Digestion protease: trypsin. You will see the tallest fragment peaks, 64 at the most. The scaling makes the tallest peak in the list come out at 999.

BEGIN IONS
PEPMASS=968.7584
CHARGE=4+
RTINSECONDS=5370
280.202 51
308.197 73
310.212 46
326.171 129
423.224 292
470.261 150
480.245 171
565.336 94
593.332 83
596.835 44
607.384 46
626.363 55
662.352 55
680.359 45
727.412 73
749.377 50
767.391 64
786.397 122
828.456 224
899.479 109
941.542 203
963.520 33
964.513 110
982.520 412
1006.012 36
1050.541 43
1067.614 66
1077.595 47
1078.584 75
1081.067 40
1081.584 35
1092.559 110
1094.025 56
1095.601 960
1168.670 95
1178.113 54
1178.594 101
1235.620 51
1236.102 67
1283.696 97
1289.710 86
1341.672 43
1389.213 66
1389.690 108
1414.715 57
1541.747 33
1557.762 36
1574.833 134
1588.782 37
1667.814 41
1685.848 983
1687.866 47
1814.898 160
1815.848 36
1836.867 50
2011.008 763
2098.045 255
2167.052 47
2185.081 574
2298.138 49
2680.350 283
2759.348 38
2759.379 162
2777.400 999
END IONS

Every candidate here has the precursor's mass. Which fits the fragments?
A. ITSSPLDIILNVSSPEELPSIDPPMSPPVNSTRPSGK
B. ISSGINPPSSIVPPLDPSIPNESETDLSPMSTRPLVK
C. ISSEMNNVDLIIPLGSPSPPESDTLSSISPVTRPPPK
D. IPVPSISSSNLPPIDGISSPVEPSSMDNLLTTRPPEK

Option D. b and y ions matched in the spectrum: 0 for A, 2 for B, 1 for C and 23 for D.

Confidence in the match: near certain, 99%
Peaks accounted for:
- int LPP, 308.197
- b3, 310.212
- int PID, 326.171
- int PPID, 423.224
- y4, 470.261
- int PPIDG, 480.245
- int PPIDGI, 593.332
- b6, 607.384
- y5, 626.363
- y6, 727.412
- y14-NH3^2+, 786.397
- y7, 828.456
- y8, 941.542
- b10, 982.520
- y18^2+, 1006.012
- a11, 1067.614
- b11-H2O, 1077.595
- b11-NH3, 1078.584
- b11, 1095.601
- y10, 1168.670
- y23^2+, 1235.620
- y11, 1283.696
- b13, 1289.710
- y26^2+, 1389.213
- b16, 1574.833
- y15, 1685.848
- y16, 1814.898
- y18, 2011.008
- y19, 2098.045
- y20-H2O, 2167.052
- y20, 2185.081
- y25, 2680.350
- y26-H2O, 2759.379
- y26, 2777.400